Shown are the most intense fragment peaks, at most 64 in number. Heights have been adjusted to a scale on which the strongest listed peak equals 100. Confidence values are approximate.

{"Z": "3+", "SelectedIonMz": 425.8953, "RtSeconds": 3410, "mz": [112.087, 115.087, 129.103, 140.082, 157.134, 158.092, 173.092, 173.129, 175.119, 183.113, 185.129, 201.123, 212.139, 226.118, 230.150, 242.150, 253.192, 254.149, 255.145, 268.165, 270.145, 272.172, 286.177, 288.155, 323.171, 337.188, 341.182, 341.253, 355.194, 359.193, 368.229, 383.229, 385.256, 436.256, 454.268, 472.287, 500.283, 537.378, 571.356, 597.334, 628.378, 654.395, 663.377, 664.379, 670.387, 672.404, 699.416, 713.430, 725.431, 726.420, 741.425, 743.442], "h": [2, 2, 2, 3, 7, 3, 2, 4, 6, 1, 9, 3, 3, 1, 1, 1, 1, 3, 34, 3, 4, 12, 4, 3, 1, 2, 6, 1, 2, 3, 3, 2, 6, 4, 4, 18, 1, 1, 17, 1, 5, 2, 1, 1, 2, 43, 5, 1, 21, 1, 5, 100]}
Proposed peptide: GPAYGLSAQVANK (prob. 0.60); or ATLNGTIGSSTPR isolated at M+1 (prob. 0.10)
Different peptides fit this precursor.
Fragment ions, assuming the first: 129.103: y1-H2O | 226.118: b3 | 359.193: y7^2+

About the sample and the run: Species: Ixodes scapularis. Conditions of this sample: material: salivary gland extracellular vesicles; time: partially fed adult female, 24 hours ex vivo culture; medium: L15C300 vesicle-free medium; extract: sucrose gradient vesicle fraction. For digestion, trypsin was used. Measured on Q Exactive HF.